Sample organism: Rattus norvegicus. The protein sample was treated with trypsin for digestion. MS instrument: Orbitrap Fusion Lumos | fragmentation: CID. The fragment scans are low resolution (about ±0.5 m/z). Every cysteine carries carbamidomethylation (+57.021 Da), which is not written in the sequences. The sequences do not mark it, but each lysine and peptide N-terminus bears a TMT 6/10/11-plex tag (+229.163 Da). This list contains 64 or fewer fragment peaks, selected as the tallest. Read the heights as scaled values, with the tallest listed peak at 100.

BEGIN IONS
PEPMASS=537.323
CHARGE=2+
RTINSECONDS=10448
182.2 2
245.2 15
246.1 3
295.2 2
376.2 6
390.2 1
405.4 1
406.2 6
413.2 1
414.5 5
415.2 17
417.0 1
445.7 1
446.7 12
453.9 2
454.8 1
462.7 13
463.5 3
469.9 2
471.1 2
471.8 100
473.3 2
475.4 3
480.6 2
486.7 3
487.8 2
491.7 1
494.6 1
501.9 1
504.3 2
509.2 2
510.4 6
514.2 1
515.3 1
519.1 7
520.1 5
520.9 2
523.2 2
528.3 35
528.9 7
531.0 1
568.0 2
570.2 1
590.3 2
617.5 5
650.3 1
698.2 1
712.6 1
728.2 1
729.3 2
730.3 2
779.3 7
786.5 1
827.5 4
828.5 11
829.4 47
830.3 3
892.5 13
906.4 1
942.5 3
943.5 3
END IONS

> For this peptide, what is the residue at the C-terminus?
Leucine or isoleucine, i.e. L/I.

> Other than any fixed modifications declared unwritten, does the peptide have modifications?
No.

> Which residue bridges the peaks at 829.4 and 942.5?
The difference is 113.1, which corresponds to leucine or isoleucine (L/I), residue mass 113.1.

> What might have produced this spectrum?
{"NAIAETII": 0.99}

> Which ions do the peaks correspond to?
y2 = 245.2, b2 = 415.2, b6 = 829.4, b7 = 942.5, b3-H2O = 510.4, b6 13C = 830.3

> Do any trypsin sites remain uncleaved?
No missed sites.

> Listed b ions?
b2, b6 and b7.

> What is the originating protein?
RCR-type E3 ubiquitin transferase (Mycbp2, A0A8I6A2N3), residues 4384 to 4391.